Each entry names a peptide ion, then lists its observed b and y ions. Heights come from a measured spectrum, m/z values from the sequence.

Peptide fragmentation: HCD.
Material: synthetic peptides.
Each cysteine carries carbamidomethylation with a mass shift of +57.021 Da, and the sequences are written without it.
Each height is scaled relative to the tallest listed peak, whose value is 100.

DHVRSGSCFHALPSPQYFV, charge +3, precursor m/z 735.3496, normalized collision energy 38
{118.09, 13} <y1+>
{253.09, 11} <b2+>
{265.15, 42} <y2+>
{352.16, 5} <b3+>
{370.18, 3} <b7++>
{450.19, 12} <b8++>
{508.26, 6} <b4+>
{523.73, 7} <b9++>
{592.26, 96} <b10++>
{627.78, 100} <b11++>
{684.32, 65} <b12++>
{776.36, 18} <b14++>
{776.87, 11} <y13++>
{888.92, 6} <b16++>
{1046.45, 22} <b9+>
{1183.51, 4} <b10+>
{1254.54, 8} <b11+>
{1367.63, 13} <b12+>

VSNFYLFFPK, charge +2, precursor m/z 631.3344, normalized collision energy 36
{147.11, 17} <y1+>
{187.11, 14} <b2+>
{244.17, 100} <y2+>
{391.23, 41} <y3+>
{538.30, 17} <y4+>
{651.39, 13} <y5+>
{814.45, 22} <y6+>
{961.52, 6} <y7+>

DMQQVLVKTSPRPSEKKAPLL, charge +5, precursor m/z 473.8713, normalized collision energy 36
{132.10, 100} <y1+>
{245.19, 11} <y2+>
{247.07, 20} <b2+>
{335.24, 1} <y6++>
{342.24, 26} <y3+>
{375.13, 4} <b3+>
{413.28, 5} <y4+>
{441.60, 1} <y12+++>
{475.28, 4} <y13+++>
{503.19, 3} <b4+>
{517.98, 11} <y14+++>
{551.00, 6} <y15+++>
{588.70, 10} <y16+++>
{602.26, 1} <b5+>
{618.38, 10} <y11++>
{621.72, 11} <y17+++>
{661.89, 11} <y12++>
{664.41, 4} <y18+++>
{712.42, 31} <y13++>
{776.46, 12} <y14++>
{826.00, 4} <y15++>
{882.54, 3} <y16++>
{982.59, 1} <y9+>
{1012.55, 1} <b18++>

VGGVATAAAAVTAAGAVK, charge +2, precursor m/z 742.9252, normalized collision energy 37
{147.11, 19} <y1+>
{157.10, 24} <b2+>
{214.12, 100} <b3+>
{246.18, 11} <y2+>
{313.19, 14} <b4+>
{317.22, 4} <y3+>
{374.24, 30} <y4+>
{384.22, 10} <b5+>
{445.28, 23} <y5+>
{485.27, 15} <b6+>
{516.31, 25} <y6+>
{556.31, 10} <b7+>
{617.36, 34} <y7+>
{716.43, 23} <y8+>
{787.47, 28} <y9+>
{858.50, 33} <y10+>
{929.54, 39} <y11+>
{1000.58, 23} <y12+>
{1101.63, 23} <y13+>
{1172.66, 22} <y14+>

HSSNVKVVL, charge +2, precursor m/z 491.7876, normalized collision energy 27
{132.10, 3} <y1+>
{225.10, 19} <b2+>
{231.17, 29} <y2+>
{312.13, 1} <b3+>
{327.17, 11} <b6++>
{330.24, 2} <y3+>
{376.71, 100} <b7++>
{426.17, 6} <b4+>
{426.24, 71} <b8++>
{458.33, 5} <y4+>
{525.24, 49} <b5+>
{557.40, 1} <y5+>
{653.34, 33} <b6+>
{671.45, 1} <y6+>
{752.40, 21} <b7+>
{758.48, 7} <y7+>
{845.51, 10} <y8+>
{851.47, 2} <b8+>

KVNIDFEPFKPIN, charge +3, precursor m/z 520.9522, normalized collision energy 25
{133.06, 13} <y1+>
{228.17, 1} <b2+>
{246.14, 1} <y2+>
{285.67, 3} <b5++>
{309.68, 1} <y5++>
{342.21, 2} <b3+>
{343.20, 11} <y3+>
{358.21, 100} <y6++>
{422.73, 1} <y7++>
{423.72, 2} <b7++>
{455.30, 6} <b4+>
{471.29, 5} <y4+>
{496.27, 1} <y8++>
{570.32, 25} <b5+>
{609.83, 1} <b10++>
{610.32, 1} <y10++>
{618.36, 6} <y5+>
{658.36, 1} <b11++>
{714.90, 4} <b12++>
{715.41, 47} <y6+>
{717.39, 28} <b6+>
{844.46, 1} <y7+>
{846.44, 15} <b7+>
{943.49, 1} <b8+>
{991.52, 1} <y8+>
{1090.56, 1} <b9+>
{1218.65, 1} <b10+>

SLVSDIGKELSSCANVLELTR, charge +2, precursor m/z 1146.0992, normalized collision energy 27
{175.12, 38} <y1+>
{201.12, 30} <b2+>
{276.17, 20} <y2+>
{300.19, 24} <b3+>
{389.25, 41} <y3+>
{502.25, 49} <b5+>
{518.29, 29} <y4+>
{615.33, 27} <b6+>
{631.38, 40} <y5+>
{672.36, 18} <b7+>
{810.42, 26} <y14++>
{838.94, 70} <y15++>
{895.48, 89} <y16++>
{915.53, 22} <y8+>
{929.49, 66} <b9+>
{952.99, 34} <y17++>
{996.51, 94} <y18++>
{1042.58, 50} <b10+>
{1046.04, 29} <y19++>
{1075.56, 57} <y9+>
{1102.58, 16} <y20++>
{1129.61, 39} <b11+>
{1162.59, 59} <y10+>
{1249.62, 82} <y11+>
{1362.70, 75} <y12+>
{1491.75, 100} <y13+>
{1619.84, 31} <y14+>
{1676.86, 74} <y15+>
{1789.95, 28} <y16+>

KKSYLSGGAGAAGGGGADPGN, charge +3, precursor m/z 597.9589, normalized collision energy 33
{129.10, 17} <b2++>
{133.06, 63} <y1+>
{190.08, 14} <y2+>
{257.20, 4} <b2+>
{287.14, 100} <y3+>
{344.23, 1} <b3+>
{402.16, 5} <y4+>
{446.75, 1} <b9++>
{475.26, 3} <b10++>
{510.78, 6} <b11++>
{546.30, 4} <b12++>
{574.81, 3} <b13++>
{603.32, 5} <b14++>
{620.38, 7} <b5+>
{631.83, 5} <b15++>
{660.34, 12} <b16++>
{695.86, 8} <b17++>
{707.41, 3} <b6+>
{753.37, 51} <b18++>
{764.43, 2} <b7+>
{821.45, 3} <b8+>
{830.41, 5} <b20++>
{892.49, 5} <b9+>
{949.51, 3} <b10+>
{1020.55, 6} <b11+>
{1091.58, 6} <b12+>
{1148.61, 3} <b13+>
{1205.63, 1} <b14+>